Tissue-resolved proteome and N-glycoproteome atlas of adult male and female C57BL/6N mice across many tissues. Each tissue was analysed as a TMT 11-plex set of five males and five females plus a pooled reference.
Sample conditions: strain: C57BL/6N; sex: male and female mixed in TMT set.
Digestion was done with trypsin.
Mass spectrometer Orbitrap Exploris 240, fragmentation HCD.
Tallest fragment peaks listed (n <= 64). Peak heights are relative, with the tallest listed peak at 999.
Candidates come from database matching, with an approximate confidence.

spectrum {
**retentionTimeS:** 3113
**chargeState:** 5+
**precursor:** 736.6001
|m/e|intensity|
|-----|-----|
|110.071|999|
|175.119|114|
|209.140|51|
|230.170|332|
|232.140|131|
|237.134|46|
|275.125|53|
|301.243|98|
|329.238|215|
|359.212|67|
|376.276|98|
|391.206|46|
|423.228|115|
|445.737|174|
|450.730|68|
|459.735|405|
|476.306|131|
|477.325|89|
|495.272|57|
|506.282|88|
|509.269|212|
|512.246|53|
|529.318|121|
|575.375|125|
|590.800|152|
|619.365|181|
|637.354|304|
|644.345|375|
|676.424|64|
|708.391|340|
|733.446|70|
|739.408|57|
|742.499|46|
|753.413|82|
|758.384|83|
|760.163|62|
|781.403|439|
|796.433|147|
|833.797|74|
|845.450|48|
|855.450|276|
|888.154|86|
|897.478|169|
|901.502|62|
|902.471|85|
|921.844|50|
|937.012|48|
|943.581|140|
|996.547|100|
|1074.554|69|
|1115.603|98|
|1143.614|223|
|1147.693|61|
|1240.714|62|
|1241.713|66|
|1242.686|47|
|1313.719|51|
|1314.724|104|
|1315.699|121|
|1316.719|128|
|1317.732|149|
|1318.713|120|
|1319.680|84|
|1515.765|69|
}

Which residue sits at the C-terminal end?
The residue is lysine (K).

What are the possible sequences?
[TMT6plex]-ALN[Deamidated]DHHVYLEGTLLK[TMT6plex]PNMVTAGHAC[Carbamidomethyl]TK[TMT6plex]
Est. probability: 0.95

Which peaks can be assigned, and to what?
- H immonium, 110.071
- internal-HV-CO, 209.140
- cleaved tag, 230.170
- internal-HV, 237.134
- internal-HH, 275.125
- y1, 376.276
- b5++, 391.206
- y5++, 423.228
- b6-H2O++, 450.730
- b6++, 459.735
- y2, 477.325
- b7++, 509.269
- b3, 529.318
- b8++, 590.800
- y3, 637.354
- b4, 644.345
- y4, 708.391
- a5, 753.413
- y12++, 758.384
- b5, 781.403
- y19+++, 833.797
- y5, 845.450
- y20+++, 888.154
- y6, 902.471
- y13++, 937.012
- y8, 1074.554
- y12, 1515.765

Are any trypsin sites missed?
None present.

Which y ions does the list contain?
y1, y2, y3, y4, y5, y6, y8, y12, y13, y19 and y20.

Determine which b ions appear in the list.
b3, b4, b5, b6, b7 and b8.

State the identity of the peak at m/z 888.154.
m/z 888.154, ion y20+++, the last 20 residues (YLEGTLLKPNMVTAGHACTK), charge 3+.